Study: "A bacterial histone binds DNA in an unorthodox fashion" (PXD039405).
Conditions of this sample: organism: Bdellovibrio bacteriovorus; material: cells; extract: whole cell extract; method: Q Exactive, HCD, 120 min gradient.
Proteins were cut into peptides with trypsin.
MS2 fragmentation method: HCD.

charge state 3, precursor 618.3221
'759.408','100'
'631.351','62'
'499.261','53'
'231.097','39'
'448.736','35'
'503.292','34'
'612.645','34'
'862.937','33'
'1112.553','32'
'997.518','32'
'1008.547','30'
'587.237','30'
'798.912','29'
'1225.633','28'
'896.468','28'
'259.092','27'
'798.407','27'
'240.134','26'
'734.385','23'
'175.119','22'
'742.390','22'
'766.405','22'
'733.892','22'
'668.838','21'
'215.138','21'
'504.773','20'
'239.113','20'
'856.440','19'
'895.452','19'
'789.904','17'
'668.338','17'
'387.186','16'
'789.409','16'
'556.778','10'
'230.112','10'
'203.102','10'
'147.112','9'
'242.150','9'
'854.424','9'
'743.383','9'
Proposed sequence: KEEIQLDTHQQSQLR
Conf.: 99%
Theoretical neutral mass: 1851.9439 Da; Precursor error: +0.3 ppm; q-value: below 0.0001; Protein: Cyclic nucleotide-binding domain-containing protein (B9G79_02585, A0A1Z3N4Y6); Organism: Bdellovibrio bacteriovorus; Observed mass: 1851.944 Da; Order not fixed by the main ion series: I4-Q5, S12-L14
Annotated peaks: 759.408 is y6+ | 631.351 is y5+ | 499.261 is y8++ | 231.097 is int EE-CO | 448.736 is y7++ | 503.292 is y4+ | 612.645 is p-NH3+++ | 862.937 is y14++ | 1112.553 is y9+ | 997.518 is y8+ | 798.912 is y13++ isotope | 1225.633 is y10+ | 896.468 is y7+ | 259.092 is int EE | 798.407 is y13++ | 240.134 is b2-H2O+ | 175.119 is y1+ | 742.390 is y6-NH3+ | 733.892 is y12++ | 668.838 is y11-NH3++ | 239.113 is int TH | 856.440 is b7+ | 789.904 is y13-NH3++ | 668.338 is y11-H2O++ | 387.186 is b3+ | 789.409 is y13-H2O++ | 556.778 is y9++ | 242.150 is int IQ | 854.424 is y14-NH3++